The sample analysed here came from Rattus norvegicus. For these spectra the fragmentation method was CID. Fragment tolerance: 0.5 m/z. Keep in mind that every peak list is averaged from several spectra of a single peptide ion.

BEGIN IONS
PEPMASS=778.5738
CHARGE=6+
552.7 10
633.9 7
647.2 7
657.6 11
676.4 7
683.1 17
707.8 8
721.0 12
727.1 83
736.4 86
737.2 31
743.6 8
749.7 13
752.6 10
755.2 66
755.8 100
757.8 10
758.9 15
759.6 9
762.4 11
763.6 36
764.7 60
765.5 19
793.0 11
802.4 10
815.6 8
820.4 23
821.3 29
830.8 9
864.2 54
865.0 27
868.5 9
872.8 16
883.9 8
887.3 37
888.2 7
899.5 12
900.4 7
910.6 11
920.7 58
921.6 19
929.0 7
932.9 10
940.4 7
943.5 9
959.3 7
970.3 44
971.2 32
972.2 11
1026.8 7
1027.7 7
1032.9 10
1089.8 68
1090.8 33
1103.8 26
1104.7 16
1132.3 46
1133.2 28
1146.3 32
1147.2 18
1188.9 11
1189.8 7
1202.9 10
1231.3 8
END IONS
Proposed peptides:
1. VHIISFKDPNPMHIDATFNIIGPGLVLSNPDRPC[Carbamidomethyl]HQIDLFK (confidence 90%)
Modifications: carbamidomethylation on C34
Formula: C212H329N57O58S2
Calculated monoisotopic mass: 4665.3988 Da
Explained intensity: 37%
From protein: Glycine amidinotransferase, mitochondrial (Gatm, P50442)
Organism: Rattus norvegicus
Peaks accounted for: b19^2 at 1089.8; y20^3 at 755.2; b20^3 at 764.7; y15^2 at 920.7; y20^2 at 1132.3; y6 or y12^2 at 763.6; b20^2 at 1146.3; b22^3 at 821.3; y19^2 at 1103.8; b24^3 or b15^2 at 872.8; y10^2 at 657.6; y21^3 at 793.0; y21^2 at 1188.9; b21^2 at 1202.9; b21^3 at 802.4; b26^3 at 943.5; b14^2 at 815.6; b22^2 at 1231.3; b8 at 940.4; b17^2 at 959.3; y17^2 at 1026.8